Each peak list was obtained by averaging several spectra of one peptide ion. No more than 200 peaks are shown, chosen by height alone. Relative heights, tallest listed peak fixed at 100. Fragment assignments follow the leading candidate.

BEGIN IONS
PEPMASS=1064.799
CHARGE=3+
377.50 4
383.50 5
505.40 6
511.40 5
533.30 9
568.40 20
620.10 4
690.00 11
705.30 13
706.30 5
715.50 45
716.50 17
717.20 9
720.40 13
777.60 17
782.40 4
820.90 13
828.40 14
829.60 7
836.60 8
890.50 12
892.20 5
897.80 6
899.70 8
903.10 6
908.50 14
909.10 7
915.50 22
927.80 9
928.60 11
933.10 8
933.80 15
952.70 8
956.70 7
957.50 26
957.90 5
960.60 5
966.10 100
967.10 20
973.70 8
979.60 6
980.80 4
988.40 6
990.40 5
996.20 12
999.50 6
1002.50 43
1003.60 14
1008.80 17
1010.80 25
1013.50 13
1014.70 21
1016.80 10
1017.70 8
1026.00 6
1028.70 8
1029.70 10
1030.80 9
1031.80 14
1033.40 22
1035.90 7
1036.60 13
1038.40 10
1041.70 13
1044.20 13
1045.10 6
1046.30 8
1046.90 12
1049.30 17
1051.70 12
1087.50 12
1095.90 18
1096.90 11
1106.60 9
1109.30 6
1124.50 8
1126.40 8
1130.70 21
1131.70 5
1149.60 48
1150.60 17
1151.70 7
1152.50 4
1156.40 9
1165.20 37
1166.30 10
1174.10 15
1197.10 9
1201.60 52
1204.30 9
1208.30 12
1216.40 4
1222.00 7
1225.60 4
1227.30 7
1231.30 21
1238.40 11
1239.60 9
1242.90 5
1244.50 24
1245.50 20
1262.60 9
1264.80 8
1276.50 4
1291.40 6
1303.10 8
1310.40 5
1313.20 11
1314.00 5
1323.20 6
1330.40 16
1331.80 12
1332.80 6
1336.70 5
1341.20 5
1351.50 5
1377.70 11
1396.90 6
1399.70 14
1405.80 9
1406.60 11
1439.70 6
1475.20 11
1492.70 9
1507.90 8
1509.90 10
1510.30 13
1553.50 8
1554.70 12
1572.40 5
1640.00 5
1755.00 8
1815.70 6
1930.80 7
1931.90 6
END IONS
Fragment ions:
| m/z | ion |
|---|---|
| 511.40 | y(4) |
| 568.40 | y(5) |
| 715.50 | y(6) |
| 828.40 | y(7) |
| 915.50 | y(8) |
| 1002.50 | y(9) |
| 1149.60 | y(10) |
| 1262.60 | y(11) |
| 1377.70 | y(12) |
| 1492.70 | y(13) |
| 1244.50 | y(22)^2 |
| 533.30 | b(4) |
| 705.30 | b(6) |
| 890.50 | b(8) |
| 1124.50 | b(10) |
| 1238.40 | b(11) |
| 1553.50 | b(14) |
| 777.60 | b(14)^2 |
| 1815.70 | b(16) |
| 908.50 | b(16)^2 |
| 1930.80 | b(17) |
| 966.10 | b(17)^2 |
| 1095.90 | b(19)^2 |
| 1313.20 | b(23)^2 |
| 1405.80 | b(25)^2 |
| 1509.90 | b(27)^2 |
| 1026.00 | y(18)-18^2 |
| 1013.50 | b(18)-18^2 |
| 1130.70 | b(20)-18^2 |
| 1174.10 | b(21)-18^2 |
| 706.30 | b(6) M+1 |
| 716.50 | y(6) M+1 |
| 829.60 | y(7) M+1 |
| 1003.60 | y(9) M+1 |
| 1150.60 | y(10) M+1 |
| 1931.90 | b(17) M+1 |
Possible sequences:
1. Q(pyro)FHHGDGQSFNAEDFDDIFSSIFGQHAR (confidence 0.99)
PTMs: cyclisation to pyroglutamate on Q1 | Monoisotopic mass: 3191.3758 Da | Bonds covered: 18 of 27 | Protein: Curved DNA-binding protein (cbpA, P36659) | Protein positions: 80-107

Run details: The biological material was derived from Escherichia coli. The data were collected using CID fragmentation. The fragment scans are low resolution (about ±0.5 m/z).